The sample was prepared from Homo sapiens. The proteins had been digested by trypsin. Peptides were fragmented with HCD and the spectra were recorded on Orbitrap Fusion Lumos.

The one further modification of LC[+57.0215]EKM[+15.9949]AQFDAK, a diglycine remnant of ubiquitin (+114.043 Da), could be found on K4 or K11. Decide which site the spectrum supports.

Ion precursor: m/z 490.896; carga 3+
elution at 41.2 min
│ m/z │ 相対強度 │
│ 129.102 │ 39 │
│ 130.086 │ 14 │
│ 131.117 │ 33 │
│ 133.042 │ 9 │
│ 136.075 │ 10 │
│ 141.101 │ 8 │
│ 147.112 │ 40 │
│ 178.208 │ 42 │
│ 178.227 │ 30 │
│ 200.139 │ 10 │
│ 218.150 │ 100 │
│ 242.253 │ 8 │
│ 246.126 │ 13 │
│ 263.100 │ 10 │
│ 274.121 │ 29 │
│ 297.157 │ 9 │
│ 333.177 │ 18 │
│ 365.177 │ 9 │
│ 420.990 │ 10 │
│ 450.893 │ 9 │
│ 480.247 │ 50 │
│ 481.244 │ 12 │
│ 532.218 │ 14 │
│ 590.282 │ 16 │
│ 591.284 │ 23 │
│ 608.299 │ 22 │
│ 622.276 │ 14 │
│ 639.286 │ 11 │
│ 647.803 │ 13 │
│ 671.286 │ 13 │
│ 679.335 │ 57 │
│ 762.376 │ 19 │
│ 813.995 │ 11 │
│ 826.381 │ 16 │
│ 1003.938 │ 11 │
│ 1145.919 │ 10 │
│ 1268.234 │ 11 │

Supporting ion data: y2 at 218.150, y4 at 480.247 and y6 at 679.335. Fit: K4, not K11. The modification lies on K4, hence LC[+57.0215]EK[+114.0429]M[+15.9949]AQFDAK.

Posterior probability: 99%
Peak annotations: y2 = 218.150; y6 = 679.335; y4 = 480.247; y1 = 147.112; y1-H2O = 129.102; b2 = 274.121; y5-NH3 = 591.284; y5 = 608.299; y7-CH4SO = 762.376; y3 = 333.177; y7 = 826.381; y5-H2O = 590.282; y1-NH3 = 130.086; int C[+57.0215]EK[+114.0429] = 532.218; a2 = 246.126; int FD = 263.100; y2-H2O = 200.139; imm(C(cam)) = 133.042